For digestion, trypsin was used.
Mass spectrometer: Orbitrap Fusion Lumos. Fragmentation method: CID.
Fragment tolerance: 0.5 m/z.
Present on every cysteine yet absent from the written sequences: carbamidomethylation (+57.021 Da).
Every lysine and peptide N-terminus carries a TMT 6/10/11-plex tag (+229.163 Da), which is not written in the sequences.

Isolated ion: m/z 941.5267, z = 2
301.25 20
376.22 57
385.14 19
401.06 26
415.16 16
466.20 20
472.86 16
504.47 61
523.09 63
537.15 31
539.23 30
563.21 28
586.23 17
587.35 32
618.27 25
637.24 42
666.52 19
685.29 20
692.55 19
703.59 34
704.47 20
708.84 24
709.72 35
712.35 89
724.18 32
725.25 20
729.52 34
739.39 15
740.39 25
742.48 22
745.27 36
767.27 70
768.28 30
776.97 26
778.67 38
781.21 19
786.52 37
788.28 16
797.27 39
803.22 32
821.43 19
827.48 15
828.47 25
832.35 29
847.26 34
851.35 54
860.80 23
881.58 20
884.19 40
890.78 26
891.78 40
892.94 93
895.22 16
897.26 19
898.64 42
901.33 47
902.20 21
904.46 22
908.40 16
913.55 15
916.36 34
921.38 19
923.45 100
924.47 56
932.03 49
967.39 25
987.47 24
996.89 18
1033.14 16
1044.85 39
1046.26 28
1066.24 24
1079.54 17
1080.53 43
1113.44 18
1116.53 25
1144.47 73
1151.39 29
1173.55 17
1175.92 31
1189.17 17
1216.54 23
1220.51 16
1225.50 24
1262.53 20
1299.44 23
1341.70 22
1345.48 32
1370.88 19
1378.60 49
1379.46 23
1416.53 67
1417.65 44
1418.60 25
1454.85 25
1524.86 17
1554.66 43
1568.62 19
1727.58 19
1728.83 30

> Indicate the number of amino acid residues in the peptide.
14 residues in total.

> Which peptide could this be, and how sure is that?
VHAENGELVAEGAK
Conf.: almost certain

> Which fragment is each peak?
376.22 y1; 504.47 y3; 803.22 y6; 916.36 y7; 1216.54 y10; 1345.48 y11; 1416.53 y12; 708.84 y12²⁺; 466.20 b2; 537.15 b3; 666.52 b4; 1079.54 b8; 1378.60 b11; 301.25 a1; 1379.46 b11 13C; 1417.65 y12 13C

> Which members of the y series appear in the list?
y1, y3, y6, y7, y10, y11 and y12.

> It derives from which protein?
Dihydropyrimidinase-related protein 5 (DPYSL5, Q9BPU6, Homo sapiens), residues 190 to 203; it is shared, with other genes numbering 1.

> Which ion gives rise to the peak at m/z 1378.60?
The peak at m/z 1378.60 is the ion b11, which here means the first 11 residues (VHAENGELVAE), charge 1+.